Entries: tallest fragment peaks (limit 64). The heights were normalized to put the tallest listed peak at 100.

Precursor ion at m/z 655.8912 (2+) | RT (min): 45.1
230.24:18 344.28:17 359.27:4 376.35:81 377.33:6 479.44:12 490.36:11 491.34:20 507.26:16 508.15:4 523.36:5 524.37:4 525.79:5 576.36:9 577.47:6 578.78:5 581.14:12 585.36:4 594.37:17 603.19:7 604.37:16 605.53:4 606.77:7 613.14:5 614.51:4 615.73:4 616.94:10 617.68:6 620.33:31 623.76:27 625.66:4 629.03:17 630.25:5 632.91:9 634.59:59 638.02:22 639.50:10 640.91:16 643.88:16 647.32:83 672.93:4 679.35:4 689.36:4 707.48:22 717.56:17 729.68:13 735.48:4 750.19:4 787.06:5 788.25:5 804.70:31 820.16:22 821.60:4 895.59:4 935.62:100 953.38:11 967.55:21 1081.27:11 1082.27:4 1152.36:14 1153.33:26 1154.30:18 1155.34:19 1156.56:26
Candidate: (+229.16)-NYSLIDK(+229.16)
P(correct): 0.50
Other possibilities: (+229.16)-NYSIIDK(+229.16) (0.50)
I/L variants: identical fragment masses.
Observed mass: 1309.768 Da
Fragment assignments for the leading candidate: b(1) (344.28), y(1) (376.35), y(1) M+1 (377.33), a(2) (479.44), b(2)-NH3 (490.36), y(2) (491.34), b(2) (507.26), b(2) M+1 (508.15), b(3)-H2O (576.36), b(3) (594.37), y(3) (604.37), y(3) M+1 (605.53), precursor-H2O 2+ (647.32), b(4)-H2O (689.36), b(4) (707.48), y(4) (717.56), y(5) (804.70), b(6) (935.62), y(6) (967.55)

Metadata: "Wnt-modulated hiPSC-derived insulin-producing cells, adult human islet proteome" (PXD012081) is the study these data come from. Biological source: Homo sapiens. The sample: run type: fraction series; material: hiPSC-derived pancreatic endocrine cells and adult pancreatic islets (mixed in TMT pool); extract: basic pH reversed-phase peptide fraction. Digest: trypsin. The measurements used Orbitrap Fusion as the mass spectrometer and CID for fragmentation. Expect fragment mass errors of up to 0.5 m/z.